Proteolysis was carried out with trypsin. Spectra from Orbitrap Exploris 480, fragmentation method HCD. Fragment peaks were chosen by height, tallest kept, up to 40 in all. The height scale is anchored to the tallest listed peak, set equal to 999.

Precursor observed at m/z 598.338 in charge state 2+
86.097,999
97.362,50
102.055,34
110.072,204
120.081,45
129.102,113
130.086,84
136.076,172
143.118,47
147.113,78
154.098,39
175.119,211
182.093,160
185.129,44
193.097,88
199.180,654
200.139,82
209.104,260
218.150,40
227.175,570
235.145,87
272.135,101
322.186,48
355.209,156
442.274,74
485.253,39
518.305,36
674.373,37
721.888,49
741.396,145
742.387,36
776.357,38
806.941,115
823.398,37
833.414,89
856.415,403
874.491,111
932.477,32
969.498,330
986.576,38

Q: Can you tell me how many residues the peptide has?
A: The peptide has 11 residues.

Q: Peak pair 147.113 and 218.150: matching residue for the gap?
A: The gap comes to 71.037. The residue that fits is alanine (A), residue mass 71.037.

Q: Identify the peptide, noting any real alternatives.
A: ILIDGTEVHAK (prob. 99%)

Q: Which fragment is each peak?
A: 147.113 y1; 218.150 y2; 355.209 y3; 856.415 y8; 969.498 y9; 485.253 y9^2; 227.175 b2; 129.102 y1-H2O; 130.086 y1-NH3; 200.139 y2-H2O; 199.180 a2; 209.104 internal HA; 86.097 imm(L/I); 102.055 imm(E); 110.072 imm(H)

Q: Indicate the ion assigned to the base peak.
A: The ion imm(L/I) accounts for m/z 86.097: the immonium ion of leucine or isoleucine.

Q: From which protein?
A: Amino acid ABC transporter ATP-binding protein, PAAT family (Pden_4861, A1BBM7), residues 58 to 68.

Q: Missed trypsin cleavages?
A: No.